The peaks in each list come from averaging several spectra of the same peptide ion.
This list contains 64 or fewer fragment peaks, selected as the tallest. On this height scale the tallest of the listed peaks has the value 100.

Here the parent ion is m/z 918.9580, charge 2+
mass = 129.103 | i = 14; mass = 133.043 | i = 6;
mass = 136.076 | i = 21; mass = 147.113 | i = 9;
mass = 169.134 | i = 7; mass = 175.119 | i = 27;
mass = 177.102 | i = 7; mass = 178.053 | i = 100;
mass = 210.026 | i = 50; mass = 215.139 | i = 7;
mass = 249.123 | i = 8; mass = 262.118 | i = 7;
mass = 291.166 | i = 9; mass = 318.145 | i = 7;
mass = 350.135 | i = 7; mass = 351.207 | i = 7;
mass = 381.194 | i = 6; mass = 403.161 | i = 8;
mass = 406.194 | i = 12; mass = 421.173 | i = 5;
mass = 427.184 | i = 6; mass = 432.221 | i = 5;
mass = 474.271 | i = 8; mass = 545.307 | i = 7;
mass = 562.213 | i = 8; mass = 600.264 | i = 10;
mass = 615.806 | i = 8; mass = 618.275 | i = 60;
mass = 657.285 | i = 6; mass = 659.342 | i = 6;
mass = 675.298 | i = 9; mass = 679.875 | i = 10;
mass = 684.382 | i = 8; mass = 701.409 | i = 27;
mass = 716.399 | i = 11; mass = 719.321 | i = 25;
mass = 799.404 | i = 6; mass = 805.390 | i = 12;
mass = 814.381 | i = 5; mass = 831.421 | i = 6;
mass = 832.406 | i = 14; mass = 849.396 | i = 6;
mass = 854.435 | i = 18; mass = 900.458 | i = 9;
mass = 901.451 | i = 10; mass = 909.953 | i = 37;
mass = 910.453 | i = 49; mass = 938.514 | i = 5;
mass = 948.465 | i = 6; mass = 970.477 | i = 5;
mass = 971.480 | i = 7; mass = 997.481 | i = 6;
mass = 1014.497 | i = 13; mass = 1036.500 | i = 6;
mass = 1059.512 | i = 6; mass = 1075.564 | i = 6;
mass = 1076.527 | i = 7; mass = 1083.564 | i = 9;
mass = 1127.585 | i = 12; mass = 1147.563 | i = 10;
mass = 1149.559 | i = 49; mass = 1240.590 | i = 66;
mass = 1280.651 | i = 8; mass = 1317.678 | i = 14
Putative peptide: EGYETLLNTDLRQER [very likely]
PTMs: none | Formula: C77H125N23O29 | Theoretical neutral mass: 1835.9014 Da | Explained intensity: 28% | Backbone bonds with an ion: 6 of 14 | Species: Escherichia coli
Assigned peaks: 136.076: imm(Y); 175.119: y1; 350.135: b3; 432.221: y3; 562.213: b5-H2O; 675.298: b6-H2O; 679.875: y11²⁺; 684.382: y5-NH3; 701.409: y5; 799.404: y6-NH3; 854.435: y14²⁺; 900.458: y7-NH3; 909.953: prec-H2O²⁺; 910.453: prec-NH3²⁺; 1014.497: y8-NH3; 1127.585: y9-NH3

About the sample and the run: organism=Escherichia coli. Fragment ions were generated by HCD.